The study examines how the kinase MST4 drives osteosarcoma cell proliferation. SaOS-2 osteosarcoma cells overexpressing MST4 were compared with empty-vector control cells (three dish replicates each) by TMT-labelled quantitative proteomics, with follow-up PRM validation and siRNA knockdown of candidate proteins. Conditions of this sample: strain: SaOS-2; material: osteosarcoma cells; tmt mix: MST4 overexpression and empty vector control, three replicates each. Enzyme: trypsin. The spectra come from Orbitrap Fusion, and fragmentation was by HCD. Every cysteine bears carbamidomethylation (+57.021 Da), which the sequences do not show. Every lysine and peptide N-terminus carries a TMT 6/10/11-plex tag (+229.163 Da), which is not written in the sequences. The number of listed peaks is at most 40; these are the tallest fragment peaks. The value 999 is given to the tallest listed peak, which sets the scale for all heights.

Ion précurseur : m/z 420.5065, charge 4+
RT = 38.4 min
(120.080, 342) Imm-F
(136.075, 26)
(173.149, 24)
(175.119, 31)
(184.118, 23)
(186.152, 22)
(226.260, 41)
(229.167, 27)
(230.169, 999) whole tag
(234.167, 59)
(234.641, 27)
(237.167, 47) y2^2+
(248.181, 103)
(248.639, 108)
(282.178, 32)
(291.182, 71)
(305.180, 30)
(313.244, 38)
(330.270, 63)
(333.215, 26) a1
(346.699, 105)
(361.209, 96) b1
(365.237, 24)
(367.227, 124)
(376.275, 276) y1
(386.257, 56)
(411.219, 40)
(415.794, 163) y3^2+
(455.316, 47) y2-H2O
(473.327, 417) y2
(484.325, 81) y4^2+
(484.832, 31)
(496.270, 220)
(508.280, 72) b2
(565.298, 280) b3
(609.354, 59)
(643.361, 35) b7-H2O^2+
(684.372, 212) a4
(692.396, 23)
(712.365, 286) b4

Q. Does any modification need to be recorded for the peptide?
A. Negative.

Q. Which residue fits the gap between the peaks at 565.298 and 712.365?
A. The gap amounts to 147.067; the matching residue is phenylalanine (F) at residue mass 147.068.

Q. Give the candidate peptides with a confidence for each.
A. MFGFHKPK (confidence 0.99)

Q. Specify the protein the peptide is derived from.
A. SIN3-HDAC complex-associated factor (SINHCAF, Q9NP50), residues 1 to 8.